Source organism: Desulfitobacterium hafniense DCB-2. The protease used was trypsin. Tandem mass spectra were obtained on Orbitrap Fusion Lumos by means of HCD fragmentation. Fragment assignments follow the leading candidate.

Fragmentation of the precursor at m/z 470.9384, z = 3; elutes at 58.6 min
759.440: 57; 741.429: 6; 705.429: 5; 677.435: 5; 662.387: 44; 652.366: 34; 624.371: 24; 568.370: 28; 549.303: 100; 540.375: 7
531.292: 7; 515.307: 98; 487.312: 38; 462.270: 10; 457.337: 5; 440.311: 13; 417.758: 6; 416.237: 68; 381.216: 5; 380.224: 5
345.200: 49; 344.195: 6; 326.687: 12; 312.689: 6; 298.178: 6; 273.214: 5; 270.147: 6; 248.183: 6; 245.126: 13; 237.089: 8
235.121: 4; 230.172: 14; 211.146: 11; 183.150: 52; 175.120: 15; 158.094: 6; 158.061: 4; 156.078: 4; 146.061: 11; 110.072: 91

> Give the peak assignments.
175.120 y1, 462.270 y4, 549.303 y5, 662.387 y6, 759.440 y7, 380.224 y7^2, 345.200 b1, 416.237 b2, 515.307 b3, 652.366 b4, 326.687 b4^2, 158.094 y1-NH3, 245.126 y2-NH3, 344.195 y3-NH3, 531.292 y5-H2O, 741.429 y7-H2O, 487.312 a3, 624.371 a4, 183.150 internal PI-CO, 211.146 internal PI, 235.121 internal HP, 298.178 internal PIS, 110.072 imm. H, 230.172 intact tag

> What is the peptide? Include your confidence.
(tmt)-N(deam)AVHPISTVSR
Estimated confidence: firm, 99%

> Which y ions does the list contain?
y1, y4, y5, y6 and y7.

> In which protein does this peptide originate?
Superfamily I DNA/RNA helicase (Dhaf_0634, B8FV53), residues 888 to 898.

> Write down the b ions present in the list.
b1, b2, b3 and b4.